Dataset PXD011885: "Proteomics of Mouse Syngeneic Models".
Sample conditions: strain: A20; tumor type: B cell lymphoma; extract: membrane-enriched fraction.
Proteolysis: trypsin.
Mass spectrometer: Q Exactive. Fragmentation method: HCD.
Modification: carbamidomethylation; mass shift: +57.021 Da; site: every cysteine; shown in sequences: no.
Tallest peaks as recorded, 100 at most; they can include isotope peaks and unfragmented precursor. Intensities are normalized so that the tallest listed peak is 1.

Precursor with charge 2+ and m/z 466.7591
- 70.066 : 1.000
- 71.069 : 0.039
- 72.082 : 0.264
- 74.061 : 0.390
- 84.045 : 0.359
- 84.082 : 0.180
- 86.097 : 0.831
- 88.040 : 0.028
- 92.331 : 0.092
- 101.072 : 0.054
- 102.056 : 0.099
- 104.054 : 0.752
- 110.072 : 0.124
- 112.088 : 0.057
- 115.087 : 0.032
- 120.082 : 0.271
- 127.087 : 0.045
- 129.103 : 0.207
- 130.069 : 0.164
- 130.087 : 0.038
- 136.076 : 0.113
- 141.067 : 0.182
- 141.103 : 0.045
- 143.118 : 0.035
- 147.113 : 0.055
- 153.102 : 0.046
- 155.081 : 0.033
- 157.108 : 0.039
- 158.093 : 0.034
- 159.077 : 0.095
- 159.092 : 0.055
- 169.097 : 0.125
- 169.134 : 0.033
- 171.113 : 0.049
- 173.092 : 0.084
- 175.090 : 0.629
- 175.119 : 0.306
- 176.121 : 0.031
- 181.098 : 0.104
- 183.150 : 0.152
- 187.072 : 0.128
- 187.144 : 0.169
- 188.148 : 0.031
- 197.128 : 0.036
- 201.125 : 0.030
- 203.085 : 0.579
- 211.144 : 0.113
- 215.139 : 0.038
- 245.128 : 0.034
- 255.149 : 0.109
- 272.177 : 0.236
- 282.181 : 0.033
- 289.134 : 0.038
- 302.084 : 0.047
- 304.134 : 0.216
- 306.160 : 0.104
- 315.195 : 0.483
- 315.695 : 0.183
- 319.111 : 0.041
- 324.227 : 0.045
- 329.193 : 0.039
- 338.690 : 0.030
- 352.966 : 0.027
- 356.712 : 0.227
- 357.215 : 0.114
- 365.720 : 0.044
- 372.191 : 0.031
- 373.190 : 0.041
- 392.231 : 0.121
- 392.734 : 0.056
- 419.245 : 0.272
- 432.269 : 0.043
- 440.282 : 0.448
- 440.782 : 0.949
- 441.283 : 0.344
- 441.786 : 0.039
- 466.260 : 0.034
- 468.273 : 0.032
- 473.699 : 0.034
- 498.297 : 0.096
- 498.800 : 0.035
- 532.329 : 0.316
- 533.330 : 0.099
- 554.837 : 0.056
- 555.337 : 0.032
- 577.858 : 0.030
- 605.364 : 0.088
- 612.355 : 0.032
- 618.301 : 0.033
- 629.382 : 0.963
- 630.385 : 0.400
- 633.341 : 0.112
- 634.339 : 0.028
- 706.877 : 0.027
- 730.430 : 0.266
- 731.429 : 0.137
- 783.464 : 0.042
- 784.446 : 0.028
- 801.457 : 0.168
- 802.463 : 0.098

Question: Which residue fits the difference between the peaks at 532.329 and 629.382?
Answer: Subtraction gives 97.053, which matches the residue mass of proline (P) (97.053).

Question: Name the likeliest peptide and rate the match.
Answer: MATPLLMR
Reliability: 99%

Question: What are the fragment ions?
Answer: {"175.12": "y1", "306.16": "y2", "419.25": "y3", "532.33": "y4", "629.38": "y5", "315.20": "y5++", "730.43": "y6", "365.72": "y6++", "203.09": "b2", "304.13": "b3", "157.11": "y1-H2O", "158.09": "y1-NH3", "289.13": "y2-NH3", "612.36": "y5-NH3", "356.71": "y6-H2O++", "783.46": "y7-H2O", "784.45": "y7-NH3", "392.23": "y7-H2O++", "175.09": "a2", "155.08": "internal-AT-H2O", "173.09": "internal-AT", "183.15": "internal-PL-CO", "211.14": "internal-PL", "324.23": "internal-PLL", "70.07": "imm. P", "74.06": "imm. T", "86.10": "imm. L/I", "104.05": "imm. M", "112.09": "imm. R-NH3", "71.07": "imm. P isotope", "176.12": "y1 isotope", "315.70": "y5++ isotope", "357.22": "y6-H2O++ isotope", "392.73": "y7-H2O++ isotope", "533.33": "y4 isotope", "630.39": "y5 isotope", "731.43": "y6 isotope"}

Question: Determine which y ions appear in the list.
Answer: y1, y2, y3, y4, y5 and y6.

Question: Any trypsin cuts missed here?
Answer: It has none.

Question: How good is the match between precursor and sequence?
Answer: The calculated value is m/z 466.7564, and the resulting error is +5.7 ppm.